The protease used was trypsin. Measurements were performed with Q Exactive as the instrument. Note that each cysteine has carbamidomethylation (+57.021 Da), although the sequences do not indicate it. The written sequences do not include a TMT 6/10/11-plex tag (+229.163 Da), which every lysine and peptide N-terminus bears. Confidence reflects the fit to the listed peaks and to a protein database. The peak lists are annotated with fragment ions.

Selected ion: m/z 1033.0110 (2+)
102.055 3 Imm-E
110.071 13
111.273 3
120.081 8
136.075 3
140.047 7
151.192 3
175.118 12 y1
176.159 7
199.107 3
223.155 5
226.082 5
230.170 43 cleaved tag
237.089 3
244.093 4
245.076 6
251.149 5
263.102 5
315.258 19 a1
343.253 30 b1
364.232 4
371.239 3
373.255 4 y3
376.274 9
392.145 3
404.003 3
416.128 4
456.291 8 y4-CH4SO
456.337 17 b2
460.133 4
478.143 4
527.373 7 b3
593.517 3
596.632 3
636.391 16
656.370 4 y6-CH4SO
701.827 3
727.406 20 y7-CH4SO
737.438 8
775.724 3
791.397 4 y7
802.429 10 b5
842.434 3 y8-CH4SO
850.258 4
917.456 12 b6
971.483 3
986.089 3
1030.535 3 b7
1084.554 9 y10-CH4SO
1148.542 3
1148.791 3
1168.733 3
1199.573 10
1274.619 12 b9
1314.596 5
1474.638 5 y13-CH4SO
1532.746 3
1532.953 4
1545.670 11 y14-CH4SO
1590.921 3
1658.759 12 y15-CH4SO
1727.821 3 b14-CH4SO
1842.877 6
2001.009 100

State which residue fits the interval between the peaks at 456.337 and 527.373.
The residue matching the gap of 71.036 is alanine (A), residue mass 71.037.

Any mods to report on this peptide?
Yes, the peptide bears oxidation on M13.

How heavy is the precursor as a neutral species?
The neutral mass is 2064.007 Da, from (m/z − 1.00728) × 2.

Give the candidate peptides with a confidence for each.
IIACDDLEDAAEM[Oxidation]VVR (prob. 99%)

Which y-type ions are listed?
y1, y3 and y7.

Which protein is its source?
Succinate--CoA ligase [ADP-forming] subunit beta, mitochondrial (NEMVEDRAFT_v1g208385, A7S8F2), residues 400 to 415.